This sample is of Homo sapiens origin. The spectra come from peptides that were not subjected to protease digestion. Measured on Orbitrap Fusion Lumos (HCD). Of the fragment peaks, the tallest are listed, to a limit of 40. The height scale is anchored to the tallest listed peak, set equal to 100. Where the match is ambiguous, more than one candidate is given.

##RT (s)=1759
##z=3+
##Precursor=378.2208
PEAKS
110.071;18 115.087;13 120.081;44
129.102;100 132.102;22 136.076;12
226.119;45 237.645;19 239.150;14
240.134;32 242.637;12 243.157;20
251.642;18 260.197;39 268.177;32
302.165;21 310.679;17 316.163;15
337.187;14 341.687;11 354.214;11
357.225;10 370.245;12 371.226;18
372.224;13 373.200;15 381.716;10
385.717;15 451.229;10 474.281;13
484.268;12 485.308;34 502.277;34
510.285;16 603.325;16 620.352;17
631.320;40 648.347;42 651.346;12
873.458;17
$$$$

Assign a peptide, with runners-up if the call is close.
KRFSEPQKL 0.99

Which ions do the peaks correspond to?
226.119 int. PQ
120.081 imm. F
648.347 b5
631.320 b5-NH3
260.197 y2
502.277 b4-NH3
485.308 y4
268.177 b2-NH3
132.102 y1
243.157 y4²⁺
251.642 b4-NH3²⁺
371.226 y3-NH3
620.352 a5
873.458 b7
373.200 b6²⁺
316.163 b5-NH3²⁺
370.245 y3-H2O
354.214 int. PQK

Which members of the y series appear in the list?
y1, y2 and y4.